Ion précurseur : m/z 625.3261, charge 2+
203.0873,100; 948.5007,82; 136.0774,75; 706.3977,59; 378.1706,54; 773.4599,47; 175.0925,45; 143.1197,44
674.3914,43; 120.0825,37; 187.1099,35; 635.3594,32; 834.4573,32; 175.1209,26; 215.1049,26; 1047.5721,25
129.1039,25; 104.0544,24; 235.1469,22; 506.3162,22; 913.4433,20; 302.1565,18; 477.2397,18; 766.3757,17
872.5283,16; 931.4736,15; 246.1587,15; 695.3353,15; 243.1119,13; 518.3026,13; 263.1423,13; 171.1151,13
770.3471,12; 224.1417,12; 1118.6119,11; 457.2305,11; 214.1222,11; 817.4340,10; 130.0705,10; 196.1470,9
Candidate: MAVNQAEFLAR
Match probability: 90%
Elemental formula: C54H88N16O16S | Calculated mass: 1248.6285 Da | Bonds covered: 9 of 10 | Order not fixed by the main ion series: F8-L9
Peaks accounted for:
| m/z | ion |
|---|---|
| 203.0873 | b2 |
| 948.5007 | y8 |
| 706.3977 | y6 |
| 175.0925 | a2 |
| 143.1197 | internal-AV-CO |
| 120.0825 | imm. F |
| 635.3594 | y5 |
| 834.4573 | y7 |
| 175.1209 | y1 |
| 1047.5721 | y9 |
| 104.0544 | imm. M |
| 506.3162 | y4 |
| 302.1565 | b3 |
| 931.4736 | y8-NH3 |
| 246.1587 | y2 |
| 243.1119 | internal-NQ |
| 171.1151 | internal-AV |
| 1118.6119 | y10 |
| 214.1222 | internal-VN |
| 817.4340 | y7-NH3 |
Probable second peptide in the scan: DVYVVGVTNVGK/2 at m/z 625.35, with b2 215.1049, b3 378.1706, b4 477.2397, y5 518.3026, y7 674.3914, y8 773.4599, y9 872.5283

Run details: Recorded for this sample: material: bacterial cells; medium: meat simulation medium; time: exponential growth phase. The proteins underwent trypsin digestion. The spectra come from Q Exactive HF-X, and fragmentation was by HCD.